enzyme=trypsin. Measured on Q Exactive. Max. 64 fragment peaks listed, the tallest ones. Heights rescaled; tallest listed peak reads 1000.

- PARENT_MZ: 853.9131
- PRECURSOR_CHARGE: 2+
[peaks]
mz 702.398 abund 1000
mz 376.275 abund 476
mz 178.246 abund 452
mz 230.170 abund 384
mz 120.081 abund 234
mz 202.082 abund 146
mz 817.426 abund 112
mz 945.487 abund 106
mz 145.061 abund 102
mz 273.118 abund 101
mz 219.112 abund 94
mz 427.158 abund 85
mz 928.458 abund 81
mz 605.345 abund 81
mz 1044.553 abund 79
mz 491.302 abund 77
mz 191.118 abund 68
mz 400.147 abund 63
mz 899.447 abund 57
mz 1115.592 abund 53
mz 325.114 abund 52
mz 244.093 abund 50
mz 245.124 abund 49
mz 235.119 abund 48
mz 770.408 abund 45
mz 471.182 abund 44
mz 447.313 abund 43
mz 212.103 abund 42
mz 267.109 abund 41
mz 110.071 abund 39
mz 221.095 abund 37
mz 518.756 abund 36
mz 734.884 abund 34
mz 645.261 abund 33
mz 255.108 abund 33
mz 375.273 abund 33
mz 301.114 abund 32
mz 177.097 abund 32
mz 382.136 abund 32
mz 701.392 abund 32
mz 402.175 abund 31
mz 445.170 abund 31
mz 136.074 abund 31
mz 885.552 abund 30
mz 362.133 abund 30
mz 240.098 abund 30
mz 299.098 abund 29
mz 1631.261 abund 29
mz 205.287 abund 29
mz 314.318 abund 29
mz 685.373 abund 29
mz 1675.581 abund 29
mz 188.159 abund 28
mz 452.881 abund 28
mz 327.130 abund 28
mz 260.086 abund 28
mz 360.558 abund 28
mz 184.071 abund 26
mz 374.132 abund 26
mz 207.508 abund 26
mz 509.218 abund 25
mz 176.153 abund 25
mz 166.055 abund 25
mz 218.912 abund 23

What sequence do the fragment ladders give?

For the precursor at m/z 853.9131 in charge state 2+, the neutral mass is 1705.812 Da.

y ladder as read from the C-terminus, with water plus a proton (19.018) as the base:
y1 376.275: +357.257 = K(+229.16)
y2 491.302: +115.027 = D
y3 605.345: +114.043 = N
y4 702.398: +97.053 = P
y5 817.426: +115.028 = D
y6 945.487: +128.061 = Q
y7 1044.553: +99.066 = V
y8 1115.592: +71.039 = A
Subtracting the last y ion from MH+: 591.23 = a gap, not read here

b ladder (N-terminus first), start = proton (1.007):
b? 260.086: +259.079 = a gap, not read here
b? 374.132: +114.046 = maybe N, or G + G
b? 445.170: +71.038 = A

b 445.170 plus y 1115.592 differs from the neutral mass plus two protons by 147.06 = F

These singly charged ions give only part of the sequence: [259.079][114.046]AFAVQDPNDK(tmt).

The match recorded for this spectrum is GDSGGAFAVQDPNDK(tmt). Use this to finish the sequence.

GDS weighs 259.080, for the gap of 259.079.
GG weighs 114.043, for the gap of 114.046.
The peptide's calculated mass is 1705.811 Da.

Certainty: 99%
Interpreted peaks:
702.398	y4
376.275	y1
230.170	tag ion
120.081	Imm-F
202.082	int. SGG
817.426	y5
945.487	y6
145.061	a2
273.118	int. SGGA
219.112	int. AF
427.158	b6-H2O
928.458	y6-NH3
605.345	y3
1044.553	y7
491.302	y2
191.118	int. AF-CO
1115.592	y8
244.093	int. QD
212.103	int. PN
645.261	b8-H2O
445.170	b6
299.098	b4-H2O
685.373	y4-NH3
327.130	int. DPN
260.086	b3
184.071	int. SGG-H2O
374.132	b5